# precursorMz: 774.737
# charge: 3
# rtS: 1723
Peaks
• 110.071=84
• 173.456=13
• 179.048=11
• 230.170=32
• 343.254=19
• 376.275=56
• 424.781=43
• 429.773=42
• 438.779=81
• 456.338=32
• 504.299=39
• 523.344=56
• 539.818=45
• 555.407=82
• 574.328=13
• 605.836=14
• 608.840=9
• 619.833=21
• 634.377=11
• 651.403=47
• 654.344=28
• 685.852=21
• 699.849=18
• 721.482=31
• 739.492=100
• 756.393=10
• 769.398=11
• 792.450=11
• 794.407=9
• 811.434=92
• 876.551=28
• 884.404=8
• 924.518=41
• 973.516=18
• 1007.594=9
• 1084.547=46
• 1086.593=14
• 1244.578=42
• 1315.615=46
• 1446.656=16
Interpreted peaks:
ion	m/z
imm(H)	110.07
intact tag	230.17
b1	343.25
y1	376.28
b6-H2O++	429.77
b6++	438.78
b2	456.34
b7++	504.30
y2	523.34
b8++	539.82
b3	555.41
b9++	619.83
y3-NH3	634.38
y3	651.40
b10++	699.85
b5-H2O	721.48
b5	739.49
b11++	756.39
y4-NH3	794.41
y4	811.43
b6	876.55
y12++	884.40
y5	924.52
b7	1007.59
y6	1084.55
y7	1244.58
y8	1315.62
y9	1446.66
Assignment: (+229.16)-LIVPSHMAC(+57.02)C(+57.02)LC(+57.02)QFK(+229.16) [99%]
Chemical formula: C96[13C]8H170N24[15N]2O25S4 | Calculated monoisotopic mass: 2321.1922 Da | Matched intensity: 85% | Bond coverage: 13 of 14 | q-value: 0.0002 | Source protein: Leucine-rich repeat-containing protein 37A3 (LRRC37A3, O60309) | Protein positions: 1018-1032 | Measured neutral mass: 2321.189 Da | Order taken from the database: P4-S5

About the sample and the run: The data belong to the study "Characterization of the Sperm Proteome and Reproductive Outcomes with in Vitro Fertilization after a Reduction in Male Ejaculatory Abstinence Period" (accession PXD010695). Taxonomy: Homo sapiens. The sample: material: sperm from semen; clinical group: normal. Proteins were proteolysed with trypsin. Acquired on Orbitrap Fusion with HCD.